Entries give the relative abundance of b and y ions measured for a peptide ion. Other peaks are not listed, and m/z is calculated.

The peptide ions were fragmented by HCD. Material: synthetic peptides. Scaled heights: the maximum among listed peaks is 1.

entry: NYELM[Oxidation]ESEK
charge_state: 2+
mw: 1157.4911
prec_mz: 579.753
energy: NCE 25
ms2:
  - MZ: 147.1128
    i: 0.04
    ann: "y1"
  - MZ: 276.1554
    i: 0.02
    ann: "y2"
  - MZ: 278.1135
    i: 0.41
    ann: "b2"
  - MZ: 363.1874
    i: 0.07
    ann: "y3"
  - MZ: 376.6784
    i: 0.02
    ann: "y6²⁺"
  - MZ: 407.1561
    i: 0.20
    ann: "b3"
  - MZ: 492.2300
    i: 0.07
    ann: "y4"
  - MZ: 520.2402
    i: 0.03
    ann: "b4"
  - MZ: 522.7313
    i: 0.21
    ann: "y8²⁺"
  - MZ: 639.2654
    i: 0.19
    ann: "y5"
  - MZ: 667.2756
    i: 0.01
    ann: "b5"
  - MZ: 752.3495
    i: 0.49
    ann: "y6"
  - MZ: 881.3921
    i: 1.00
    ann: "y7"
  - MZ: 1044.4554
    i: 0.05
    ann: "y8"

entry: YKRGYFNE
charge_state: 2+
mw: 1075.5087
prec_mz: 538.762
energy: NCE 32
ms2:
  - MZ: 148.0604
    i: 0.65
    ann: "y1"
  - MZ: 262.1034
    i: 0.38
    ann: "y2"
  - MZ: 292.1656
    i: 0.03
    ann: "b2"
  - MZ: 334.6794
    i: 0.05
    ann: "b5²⁺"
  - MZ: 408.2136
    i: 0.36
    ann: "b6²⁺"
  - MZ: 409.1718
    i: 0.05
    ann: "y3"
  - MZ: 448.2667
    i: 0.12
    ann: "b3"
  - MZ: 457.2299
    i: 0.22
    ann: "y7²⁺"
  - MZ: 465.2350
    i: 0.55
    ann: "b7²⁺"
  - MZ: 505.2881
    i: 0.08
    ann: "b4"
  - MZ: 668.3515
    i: 0.50
    ann: "b5"
  - MZ: 785.3577
    i: 0.28
    ann: "y6"
  - MZ: 815.4199
    i: 0.99
    ann: "b6"
  - MZ: 913.4526
    i: 0.24
    ann: "y7"
  - MZ: 929.4628
    i: 1.00
    ann: "b7"

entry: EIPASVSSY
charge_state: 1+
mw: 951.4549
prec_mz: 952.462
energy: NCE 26
ms2:
  - MZ: 243.1339
    i: 0.02
    ann: "b2"
  - MZ: 269.1132
    i: 0.02
    ann: "y2"
  - MZ: 340.1867
    i: 0.02
    ann: "b3"
  - MZ: 356.1452
    i: 0.03
    ann: "y3"
  - MZ: 411.2238
    i: 0.07
    ann: "b4"
  - MZ: 455.2137
    i: 0.01
    ann: "y4"
  - MZ: 498.2558
    i: 0.05
    ann: "b5"
  - MZ: 542.2457
    i: 0.04
    ann: "y5"
  - MZ: 597.3243
    i: 0.08
    ann: "b6"
  - MZ: 684.3563
    i: 0.05
    ann: "b7"
  - MZ: 710.3356
    i: 1.00
    ann: "y7"
  - MZ: 771.3883
    i: 0.05
    ann: "b8"

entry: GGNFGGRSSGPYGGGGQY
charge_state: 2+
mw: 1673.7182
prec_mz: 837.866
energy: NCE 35
ms2:
  - MZ: 115.0502
    i: 0.42
    ann: "b2"
  - MZ: 182.0812
    i: 0.27
    ann: "y1"
  - MZ: 229.0931
    i: 1.00
    ann: "b3"
  - MZ: 310.1397
    i: 0.24
    ann: "y2"
  - MZ: 367.1612
    i: 0.07
    ann: "y3"
  - MZ: 376.1616
    i: 0.12
    ann: "b4"
  - MZ: 424.1827
    i: 0.05
    ann: "y4"
  - MZ: 433.1830
    i: 0.06
    ann: "b5"
  - MZ: 481.2041
    i: 0.07
    ann: "y5"
  - MZ: 487.7256
    i: 0.04
    ann: "b11²⁺"
  - MZ: 490.2045
    i: 0.04
    ann: "b6"
  - MZ: 538.2256
    i: 0.19
    ann: "y6"
  - MZ: 569.2573
    i: 0.06
    ann: "b12²⁺"
  - MZ: 597.7679
    i: 0.05
    ann: "b13²⁺"
  - MZ: 626.2787
    i: 0.05
    ann: "b14²⁺"
  - MZ: 646.3056
    i: 0.41
    ann: "b7"
  - MZ: 654.7894
    i: 0.05
    ann: "b15²⁺"
  - MZ: 683.3002
    i: 0.08
    ann: "b16²⁺"
  - MZ: 701.2889
    i: 0.05
    ann: "y7"
  - MZ: 733.3376
    i: 0.17
    ann: "b8"
  - MZ: 747.3295
    i: 0.04
    ann: "b17²⁺"
  - MZ: 798.3417
    i: 0.18
    ann: "y8"
  - MZ: 820.3696
    i: 0.37
    ann: "b9"
  - MZ: 855.3632
    i: 0.11
    ann: "y9"
  - MZ: 877.3911
    i: 0.71
    ann: "b10"
  - MZ: 974.4438
    i: 0.13
    ann: "b11"
  - MZ: 1137.5072
    i: 0.86
    ann: "b12"
  - MZ: 1185.5283
    i: 0.07
    ann: "y12"
  - MZ: 1194.5287
    i: 0.57
    ann: "b13"
  - MZ: 1242.5498
    i: 0.18
    ann: "y13"
  - MZ: 1251.5502
    i: 0.41
    ann: "b14"
  - MZ: 1299.5713
    i: 0.63
    ann: "y14"
  - MZ: 1308.5715
    i: 0.36
    ann: "b15"
  - MZ: 1365.5930
    i: 0.45
    ann: "b16"
  - MZ: 1446.6396
    i: 0.08
    ann: "y15"
  - MZ: 1493.6516
    i: 0.04
    ann: "b17"